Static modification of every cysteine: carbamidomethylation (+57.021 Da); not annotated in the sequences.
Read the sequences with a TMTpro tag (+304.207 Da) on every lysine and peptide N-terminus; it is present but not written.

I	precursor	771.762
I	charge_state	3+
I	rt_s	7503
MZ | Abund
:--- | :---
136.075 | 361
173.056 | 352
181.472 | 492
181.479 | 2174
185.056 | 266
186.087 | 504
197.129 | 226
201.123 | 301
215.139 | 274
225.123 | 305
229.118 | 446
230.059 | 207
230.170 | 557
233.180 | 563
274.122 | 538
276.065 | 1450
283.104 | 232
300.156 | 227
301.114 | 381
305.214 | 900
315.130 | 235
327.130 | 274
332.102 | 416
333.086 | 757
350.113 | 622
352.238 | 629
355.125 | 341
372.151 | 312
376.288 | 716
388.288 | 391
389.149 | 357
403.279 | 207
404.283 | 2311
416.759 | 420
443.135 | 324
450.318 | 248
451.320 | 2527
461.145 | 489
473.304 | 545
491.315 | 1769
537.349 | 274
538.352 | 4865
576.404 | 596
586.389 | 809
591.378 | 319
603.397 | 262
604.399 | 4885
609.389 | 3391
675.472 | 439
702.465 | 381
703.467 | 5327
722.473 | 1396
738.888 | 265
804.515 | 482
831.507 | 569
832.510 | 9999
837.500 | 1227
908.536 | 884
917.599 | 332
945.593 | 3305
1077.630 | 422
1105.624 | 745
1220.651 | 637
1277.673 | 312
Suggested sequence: VSLVELCDGQADLASK
Conf.: 0.99
Not ruled out: -
Mods: only the fixed ones | Formula: C87[13C]14H171N21[15N]4O33S | Intensity explained: 83% | Backbone bonds with an ion: 15 of 15 | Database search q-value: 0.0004 | Organism: Mus musculus | Order not fixed by the main ion series: none
Explained peaks: 173.056: int DG | 186.087: int GQ | 201.123: int SL | 229.118: int VE | 274.122: int LC | 276.065: int CD | 300.156: int ADL | 301.114: int DGQ | 305.214: whole tag | 315.130: int QAD | 333.086: int CDG | 372.151: int DGQA | 376.288: a1 | 389.149: int LCD | 404.283: b1 | 451.320: y1 | 461.145: int CDGQ | 473.304: b2-H2O | 491.315: b2 | 538.352: y2 | 576.404: a3 | 586.389: b3-H2O | 591.378: y3-H2O | 604.399: b3 | 609.389: y3 | 675.472: a4 | 703.467: b4 | 722.473: y4 | 804.515: a5 | 832.510: b5 | 837.500: y5 | 908.536: y6 | 917.599: a6 | 945.593: b6 | 1077.630: a7 | 1105.624: b7 | 1220.651: b8 | 1277.673: b9

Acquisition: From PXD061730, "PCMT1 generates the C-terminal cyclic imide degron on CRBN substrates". The study covers Homo sapiens and Mus musculus. Conditions of this sample: run type: fraction series; material: hippocampus; tmt channels: wild type and Crbn knockout mice (4 each); fraction: 7. Digestion: trypsin. The peptide ions were fragmented by HCD; the mass spectrometer was Orbitrap Eclipse.